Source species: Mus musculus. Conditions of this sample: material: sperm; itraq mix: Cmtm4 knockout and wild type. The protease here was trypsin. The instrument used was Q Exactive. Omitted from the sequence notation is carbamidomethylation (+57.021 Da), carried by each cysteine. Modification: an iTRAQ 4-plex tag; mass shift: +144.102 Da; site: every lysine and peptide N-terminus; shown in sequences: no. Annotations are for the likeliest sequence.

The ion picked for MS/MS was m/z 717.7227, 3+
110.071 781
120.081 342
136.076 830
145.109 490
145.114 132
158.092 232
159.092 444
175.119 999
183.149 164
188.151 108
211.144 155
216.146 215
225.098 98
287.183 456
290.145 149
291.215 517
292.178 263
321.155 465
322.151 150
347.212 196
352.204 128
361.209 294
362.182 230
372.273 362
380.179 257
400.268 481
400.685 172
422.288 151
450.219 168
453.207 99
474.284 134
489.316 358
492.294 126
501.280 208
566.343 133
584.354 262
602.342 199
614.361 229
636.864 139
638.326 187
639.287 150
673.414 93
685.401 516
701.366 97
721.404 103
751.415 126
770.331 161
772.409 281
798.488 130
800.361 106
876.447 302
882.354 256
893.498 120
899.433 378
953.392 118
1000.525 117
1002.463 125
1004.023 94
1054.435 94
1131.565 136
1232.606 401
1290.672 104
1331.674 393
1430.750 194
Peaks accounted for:
mz,ion
291.22,y1 +K
489.32,y3 +PT
1000.53,y7
1131.57,y8 +M
1232.61,y9 +T
1331.67,y10 +V
1430.75,y11 +V
876.45,y14^2+ +PSH
216.15,b1 +A
287.18,b2 +A
400.27,b3 +L
584.35,b5 +PS
721.40,b6 +H
361.21,b6^2+
701.37,b12^2+
566.34,b5-18
352.20,b6-18^2+
188.15,a1
372.27,a3
322.15,int PSH
110.07,H immonium
120.08,F immonium
145.11,intact tag
Match: AALPSHVVTMLDNFPTK and a sodium ion in place of a proton (+21.982 Da), position not fixed by the fragments, high
Protein: Citrate synthase (Csl, Q80X68)
Neutral mass: 2150.146 Da